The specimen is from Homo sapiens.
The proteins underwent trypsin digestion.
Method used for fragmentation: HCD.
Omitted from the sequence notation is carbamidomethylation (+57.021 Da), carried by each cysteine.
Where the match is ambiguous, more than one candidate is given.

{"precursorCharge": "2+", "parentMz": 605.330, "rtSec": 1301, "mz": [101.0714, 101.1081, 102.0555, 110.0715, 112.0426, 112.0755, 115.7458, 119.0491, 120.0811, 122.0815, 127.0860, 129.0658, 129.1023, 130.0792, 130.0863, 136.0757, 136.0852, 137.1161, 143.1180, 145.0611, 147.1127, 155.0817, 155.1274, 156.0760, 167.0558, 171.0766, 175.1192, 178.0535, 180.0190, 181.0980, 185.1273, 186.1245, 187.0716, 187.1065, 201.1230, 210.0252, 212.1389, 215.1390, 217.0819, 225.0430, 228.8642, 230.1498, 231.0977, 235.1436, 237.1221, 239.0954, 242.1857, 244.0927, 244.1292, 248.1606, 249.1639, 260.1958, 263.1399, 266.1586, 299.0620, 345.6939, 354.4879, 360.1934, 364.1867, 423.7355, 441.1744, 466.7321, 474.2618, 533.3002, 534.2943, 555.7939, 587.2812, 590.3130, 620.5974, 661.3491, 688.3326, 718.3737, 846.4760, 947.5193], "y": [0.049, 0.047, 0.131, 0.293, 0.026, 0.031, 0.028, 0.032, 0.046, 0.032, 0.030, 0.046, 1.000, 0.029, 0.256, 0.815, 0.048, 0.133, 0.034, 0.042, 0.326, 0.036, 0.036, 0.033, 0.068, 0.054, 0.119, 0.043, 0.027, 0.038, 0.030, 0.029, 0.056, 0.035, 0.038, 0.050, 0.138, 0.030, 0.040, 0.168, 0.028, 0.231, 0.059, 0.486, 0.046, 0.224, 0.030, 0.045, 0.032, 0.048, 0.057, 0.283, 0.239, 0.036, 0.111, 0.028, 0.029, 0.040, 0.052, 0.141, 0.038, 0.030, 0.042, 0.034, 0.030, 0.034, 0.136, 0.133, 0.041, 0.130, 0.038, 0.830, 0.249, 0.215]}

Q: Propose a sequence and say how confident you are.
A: VYTKGAGSGELK
Certainty: 0.99
Close rivals: -

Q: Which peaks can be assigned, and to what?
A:
- internal GA-CO, 101.0714
- K immonium, 101.1081
- E immonium, 102.0555
- internal GA, 129.0658
- y1-H2O, 129.1023
- y1-NH3, 130.0863
- Y immonium, 136.0757
- internal GS, 145.0611
- y1, 147.1127
- internal KG, 186.1245
- internal GE, 187.0716
- internal TK-H2O, 212.1389
- internal TK, 230.1498
- a2, 235.1436
- y2-H2O, 242.1857
- y2, 260.1958
- b2, 263.1399
- b3, 364.1867
- y9 2+, 423.7355
- b10-H2O 2+, 466.7321
- y10 2+, 474.2618
- y5, 533.3002
- y11 2+, 555.7939
- y6, 590.3130
- y7, 661.3491
- y8, 718.3737
- y9, 846.4760
- y10, 947.5193

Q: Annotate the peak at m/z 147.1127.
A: m/z 147.1127 corresponds to y1, i.e. the last residue (K), charge 1+.